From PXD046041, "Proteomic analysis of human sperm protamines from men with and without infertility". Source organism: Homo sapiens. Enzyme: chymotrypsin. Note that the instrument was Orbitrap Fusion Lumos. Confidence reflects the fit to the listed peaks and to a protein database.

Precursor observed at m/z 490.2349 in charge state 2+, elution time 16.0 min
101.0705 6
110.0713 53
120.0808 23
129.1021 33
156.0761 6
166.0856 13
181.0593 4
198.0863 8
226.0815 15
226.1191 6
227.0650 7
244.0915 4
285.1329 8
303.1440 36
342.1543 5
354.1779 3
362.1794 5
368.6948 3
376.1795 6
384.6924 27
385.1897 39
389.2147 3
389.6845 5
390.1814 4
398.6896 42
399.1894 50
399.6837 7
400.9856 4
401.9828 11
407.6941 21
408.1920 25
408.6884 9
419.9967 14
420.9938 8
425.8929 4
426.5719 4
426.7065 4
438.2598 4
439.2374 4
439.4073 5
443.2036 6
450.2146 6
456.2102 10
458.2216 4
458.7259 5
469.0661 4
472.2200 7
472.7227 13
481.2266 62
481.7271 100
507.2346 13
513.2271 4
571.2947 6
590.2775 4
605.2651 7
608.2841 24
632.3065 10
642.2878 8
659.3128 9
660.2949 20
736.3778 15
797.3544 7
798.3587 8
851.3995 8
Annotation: 166.0856 (y1 +F), 303.1440 (y2 +H), 450.2146 (y3 +F), 507.2346 (y4 +G), 608.2841 (y5 +T), 736.3778 (y6 +K), 368.6948 (y6++), 851.3995 (y7 +D), 244.0915 (b2 +QD), 407.6941 (b7++), 285.1329 (y2-H2O), 590.2775 (y5-H2O), 226.0815 (b2-H2O), 227.0650 (b2-NH3), 354.1779 (b3-H2O), 456.2102 (b4-NH3), 513.2271 (b5-NH3), 659.3128 (b6-H2O), 660.2949 (b6-NH3), 797.3544 (b7-NH3), 398.6896 (b7-H2O++), 399.1894 (b7-NH3++), 101.0705 (a1), 481.2266 (precursor-H2O++), 481.7271 (precursor-NH3++), 342.1543 (int. GFH), 443.2036 (int. TGFH), 110.0713 (imm(H)), 120.0808 (imm(F))
Peptide: QDKTGFHF, 0.99
Modifications: none
Molecular formula: C45H62N12O13
Intensity explained: 64%